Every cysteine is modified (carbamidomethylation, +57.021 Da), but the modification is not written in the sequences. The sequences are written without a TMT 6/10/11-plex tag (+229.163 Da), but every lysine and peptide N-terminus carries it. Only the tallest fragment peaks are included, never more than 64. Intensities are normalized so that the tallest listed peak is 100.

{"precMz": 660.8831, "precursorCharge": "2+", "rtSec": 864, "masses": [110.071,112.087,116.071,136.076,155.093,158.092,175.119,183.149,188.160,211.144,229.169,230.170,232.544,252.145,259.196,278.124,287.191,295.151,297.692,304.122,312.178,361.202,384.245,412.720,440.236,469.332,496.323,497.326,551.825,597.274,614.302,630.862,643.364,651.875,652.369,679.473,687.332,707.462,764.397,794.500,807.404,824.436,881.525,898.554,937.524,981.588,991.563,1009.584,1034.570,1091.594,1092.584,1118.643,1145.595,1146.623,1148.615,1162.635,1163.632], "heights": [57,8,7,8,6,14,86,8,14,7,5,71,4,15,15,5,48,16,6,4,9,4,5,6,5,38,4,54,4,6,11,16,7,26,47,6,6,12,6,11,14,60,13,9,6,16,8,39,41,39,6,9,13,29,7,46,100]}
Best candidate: GPLPLSSQHR
Posterior probability: 0.99
Alternatives: none in contention
Modified residues: only the fixed ones
Formula: C55[13C]4H98N17[15N]O16
Explained intensity: 67%
Bond coverage: 8 of 9
Neutral mass: 1319.752 Da
Order not fixed by the main ion series: P4-L5
Explained peaks: y(1) 175.119, tag ion 230.170, y(7) 824.436, immonium H 110.071, b(3) 497.326, b(1) 287.191, p-NH3²⁺ 652.369, y(9) 1034.570, b(8) 1009.584, a(3) 469.332, p-H2O²⁺ 651.875, y(2)-NH3 295.151, a(8) 981.588, a(1) 259.196, y(1)-NH3 158.092, y(7)-NH3 807.404, b(7) 881.525, b(5) 707.462, y(5) 614.302, b(6) 794.500, y(2) 312.178, b(8)-H2O 991.563, immonium R-NH3 112.087, PL-CO internal 183.149, PL internal 211.144, y(5)-NH3 597.274, a(5) 679.473, y(8) 937.524, y(7)²⁺ 412.720, b(2) 384.245, y(3) 440.236

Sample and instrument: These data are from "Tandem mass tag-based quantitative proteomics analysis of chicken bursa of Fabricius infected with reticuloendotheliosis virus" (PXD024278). Organism of origin: Gallus gallus. The sample: strain: specific-pathogen-free chicken; material: bursa of Fabricius; fraction: 5. Proteins were digested with trypsin. Spectra from Q Exactive Plus, fragmentation method HCD.